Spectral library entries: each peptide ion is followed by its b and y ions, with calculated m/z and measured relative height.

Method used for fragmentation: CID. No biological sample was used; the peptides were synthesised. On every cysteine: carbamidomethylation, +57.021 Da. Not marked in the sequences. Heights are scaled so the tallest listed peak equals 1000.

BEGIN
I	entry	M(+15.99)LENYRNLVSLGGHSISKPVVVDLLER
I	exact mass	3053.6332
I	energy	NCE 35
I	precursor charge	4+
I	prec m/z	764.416
261.127; 32 (b2) / 304.162; 21 (y2) / 372.716; 21 (y6^2) / 390.169; 21 (b3) / 412.192; 21 (b6^2) / 417.246; 43 (y3) / 422.250; 11 (y7^2) / 456.613; 11 (y12^3) / 469.213; 86 (b7^2) / 485.624; 21 (y13^3) /
504.212; 43 (b4) / 520.311; 301 (y9^2) / 525.755; 290 (b8^2) / 530.330; 237 (y4) / 531.310; 129 (y14^3) / 534.268; 21 (b14^3) / 550.318; 54 (y15^3) / 563.279; 32 (b15^3) / 569.325; 75 (y16^3) / 575.290; 151 (b9^2) /
584.358; 32 (y10^2) / 600.974; 54 (b16^3) / 607.019; 75 (y17^3) / 618.806; 75 (b10^2) / 627.874; 54 (y11^2) / 629.984; 21 (b17^3) / 636.030; 194 (y18^3) / 645.357; 247 (y5) / 667.276; 97 (b5) / 669.053; 65 (y19^3) /
672.683; 43 (b18^3) / 675.348; 65 (b11^2) / 684.417; 97 (y12^2) / 703.858; 65 (b12^2) / 705.034; 32 (b19^3) / 706.748; 75 (y20^3) / 727.932; 204 (y13^2) / 732.369; 194 (b13^2) / 738.056; 151 (b20^3) / 744.425; 645 (y6) /
771.079; 21 (b21^3) / 796.462; 118 (y14^2) / 800.899; 75 (b14^2) / 804.102; 129 (b22^3) / 823.377; 65 (b6) / 824.973; 86 (y15^2) / 842.444; 215 (b23^3) / 843.493; 527 (y7) / 844.415; 365 (b15^2) / 851.150; 65 (y23^3) /
853.483; 624 (y16^2) / 880.139; 108 (b24^3) / 889.164; 86 (y24^3) / 900.957; 194 (b16^2) / 910.025; 86 (y17^2) / 917.834; 172 (b25^3) / 932.179; 204 (y25^3) / 937.420; 75 (b7) / 942.562; 129 (y8) / 944.473; 226 (b17^2) /
953.541; 1000 (y18^2) / 960.848; 43 (b26^3) / 1003.076; 118 (y19^2) / 1008.520; 495 (b18^2) / 1039.615; 290 (y9) / 1050.504; 75 (b8) / 1057.047; 21 (b19^2) / 1059.618; 65 (y20^2) / 1106.581; 32 (b20^2) / 1116.639; 21 (y21^2) /
1149.572; 97 (b9) / 1156.115; 21 (b21^2) / 1167.710; 11 (y10) / 1236.604; 21 (b10) / 1254.742; 11 (y11) / 1349.688; 32 (b11) / 1397.764; 11 (y25^2) / 1454.858; 11 (y13) / 1463.731; 11 (b13)
END

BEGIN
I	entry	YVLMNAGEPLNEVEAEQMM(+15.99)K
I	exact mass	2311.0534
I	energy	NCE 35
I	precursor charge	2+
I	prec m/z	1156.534
376.223; 10 (b3) / 425.189; 20 (y3) / 553.247; 40 (y4) / 621.307; 10 (b5) / 682.290; 50 (y5) / 692.344; 30 (b6) / 749.365; 10 (b7) / 753.327; 80 (y6) / 878.408; 80 (b8) / 882.370; 110 (y7) /
903.406; 40 (y16^2) / 968.926; 80 (y17^2) / 981.438; 80 (y8) / 1025.468; 110 (y18^2) / 1088.544; 40 (b10) / 1110.481; 60 (y9) / 1202.587; 10 (b11) / 1224.524; 110 (y10) / 1331.630; 30 (b12) / 1337.608; 10 (y11) /
1430.698; 50 (b13) / 1434.660; 1000 (y12) / 1559.741; 40 (b14) / 1563.703; 50 (y13) / 1620.724; 230 (y14) / 1630.778; 30 (b15) / 1691.761; 90 (y15) / 1759.821; 30 (b16) / 1805.804; 70 (y16) / 1887.879; 20 (b17)
END

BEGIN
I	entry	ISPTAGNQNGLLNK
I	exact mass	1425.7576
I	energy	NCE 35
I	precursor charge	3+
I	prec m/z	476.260
201.123; 333 (b2) / 261.156; 333 (y2) / 329.698; 167 (y6^2) / 374.240; 750 (y3) / 393.727; 333 (y7^2) / 450.749; 167 (y8^2) / 470.261; 250 (b5) / 487.324; 250 (y4) / 527.282; 167 (b6) / 544.345; 917 (y5) /
613.828; 1000 (y12^2) / 641.325; 167 (b7) / 657.344; 83 (y13^2) / 658.388; 750 (y6) / 769.384; 83 (b8) / 786.447; 83 (y7)
END